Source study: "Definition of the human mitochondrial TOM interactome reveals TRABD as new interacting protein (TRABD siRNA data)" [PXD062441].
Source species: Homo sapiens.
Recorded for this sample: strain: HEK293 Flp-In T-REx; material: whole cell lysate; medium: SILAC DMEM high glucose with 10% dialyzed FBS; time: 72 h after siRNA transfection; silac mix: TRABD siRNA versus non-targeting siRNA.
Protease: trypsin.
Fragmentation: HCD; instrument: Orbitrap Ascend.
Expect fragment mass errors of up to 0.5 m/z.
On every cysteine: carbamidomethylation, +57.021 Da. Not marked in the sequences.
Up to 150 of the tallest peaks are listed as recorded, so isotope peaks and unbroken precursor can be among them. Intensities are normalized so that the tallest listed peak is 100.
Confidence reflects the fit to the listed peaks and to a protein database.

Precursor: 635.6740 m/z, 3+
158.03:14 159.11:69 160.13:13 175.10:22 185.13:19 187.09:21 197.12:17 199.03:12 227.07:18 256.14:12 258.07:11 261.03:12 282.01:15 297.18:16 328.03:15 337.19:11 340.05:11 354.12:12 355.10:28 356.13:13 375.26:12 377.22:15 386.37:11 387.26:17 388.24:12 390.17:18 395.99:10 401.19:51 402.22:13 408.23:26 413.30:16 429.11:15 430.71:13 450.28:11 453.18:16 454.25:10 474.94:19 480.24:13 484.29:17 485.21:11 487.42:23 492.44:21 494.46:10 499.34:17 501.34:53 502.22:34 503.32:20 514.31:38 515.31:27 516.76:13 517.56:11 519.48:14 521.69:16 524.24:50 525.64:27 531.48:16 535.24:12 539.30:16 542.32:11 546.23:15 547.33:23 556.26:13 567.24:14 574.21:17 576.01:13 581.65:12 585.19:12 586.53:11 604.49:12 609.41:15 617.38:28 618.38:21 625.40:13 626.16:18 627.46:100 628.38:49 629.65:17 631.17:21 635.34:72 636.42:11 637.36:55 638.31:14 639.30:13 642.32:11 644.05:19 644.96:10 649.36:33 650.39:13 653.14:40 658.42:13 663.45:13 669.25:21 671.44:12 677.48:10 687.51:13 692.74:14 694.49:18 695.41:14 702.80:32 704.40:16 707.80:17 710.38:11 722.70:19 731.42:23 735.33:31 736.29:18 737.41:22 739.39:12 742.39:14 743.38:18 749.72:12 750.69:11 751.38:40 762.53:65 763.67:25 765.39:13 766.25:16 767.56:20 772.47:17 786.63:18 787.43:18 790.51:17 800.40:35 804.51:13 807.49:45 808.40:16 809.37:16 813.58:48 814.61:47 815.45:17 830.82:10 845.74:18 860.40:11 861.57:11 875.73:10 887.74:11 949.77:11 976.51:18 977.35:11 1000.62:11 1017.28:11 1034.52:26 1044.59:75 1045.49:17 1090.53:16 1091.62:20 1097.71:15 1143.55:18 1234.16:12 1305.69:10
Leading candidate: DR(+10.01)LEIYEDVLFFLSK(+8.01)
How sure: almost certain, 99%
Competing matches: none
Modified residues: a heavy SILAC label on R2 and a heavy SILAC label on K15
Precursor error: -2.6 ppm
Cleavages seen: 7 of 14
Source protein: Pre-mRNA-processing factor 40 homolog A (PRPF40A, O75400)
Location: 503-517
Protein's organism: Homo sapiens
Ions assigned: {"337.19": "y3-H2O", "377.22": "b3-H2O", "401.19": "b6²⁺", "484.29": "y4-H2O", "524.24": "b4", "649.36": "y5", "650.39": "y5 iso1", "702.80": "b11²⁺", "762.53": "y6", "763.67": "y6 iso1", "800.40": "b6", "861.57": "y7", "976.51": "y8", "977.35": "y8 iso1", "1044.59": "b8", "1045.49": "b8 iso1", "1143.55": "b9"}